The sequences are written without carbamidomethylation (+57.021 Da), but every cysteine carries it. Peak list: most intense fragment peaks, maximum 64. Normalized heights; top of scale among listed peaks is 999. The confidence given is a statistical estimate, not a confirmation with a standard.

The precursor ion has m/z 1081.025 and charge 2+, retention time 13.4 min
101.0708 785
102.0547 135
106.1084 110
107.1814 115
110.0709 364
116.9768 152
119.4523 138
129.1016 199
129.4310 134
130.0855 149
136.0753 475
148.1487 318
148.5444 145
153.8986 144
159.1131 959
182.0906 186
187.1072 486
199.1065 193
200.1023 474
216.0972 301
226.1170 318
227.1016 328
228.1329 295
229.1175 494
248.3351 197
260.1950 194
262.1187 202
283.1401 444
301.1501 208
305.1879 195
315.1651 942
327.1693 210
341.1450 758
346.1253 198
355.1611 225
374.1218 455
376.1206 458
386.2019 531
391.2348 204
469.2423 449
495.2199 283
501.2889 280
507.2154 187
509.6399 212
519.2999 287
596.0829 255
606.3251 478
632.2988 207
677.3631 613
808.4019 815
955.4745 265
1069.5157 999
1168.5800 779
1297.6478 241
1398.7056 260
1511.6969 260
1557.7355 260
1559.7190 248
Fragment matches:
mz,ion
260.1950,y2+
391.2348,y3+
606.3251,y5+
677.3631,y6+
808.4019,y7+
955.4745,y8+
1069.5157,y9+
1168.5800,y10+
187.1072,b2+
315.1651,b3+
386.2019,b4+
129.1016,y1-H2O+
130.0855,y1-NH3+
469.2423,b5-H2O+
632.2988,b6-H2O+
159.1131,a2+
200.1023,internal-QA
216.0972,internal-NT
228.1329,internal-VQ
262.1187,internal-NF
283.1401,internal-QAT-H2O
301.1501,internal-QAT
507.2154,internal-YNTQ
101.0708,imm. Q
136.0753,imm. Y
Proposed peptides:
- SVQATYNTQVNFMASQMLK | high, 99%
Formula: C93H149N25O30S2
Calculated mass: 2160.0344 Da
Precursor neutral mass: 2160.035 Da

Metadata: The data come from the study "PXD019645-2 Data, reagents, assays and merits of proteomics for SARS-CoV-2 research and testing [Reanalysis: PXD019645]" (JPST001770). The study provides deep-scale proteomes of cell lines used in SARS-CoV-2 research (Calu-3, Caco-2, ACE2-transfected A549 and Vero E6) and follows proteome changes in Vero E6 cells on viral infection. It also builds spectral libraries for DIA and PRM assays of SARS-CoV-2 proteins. Proteolysis: trypsin. The data come from Orbitrap Fusion Lumos.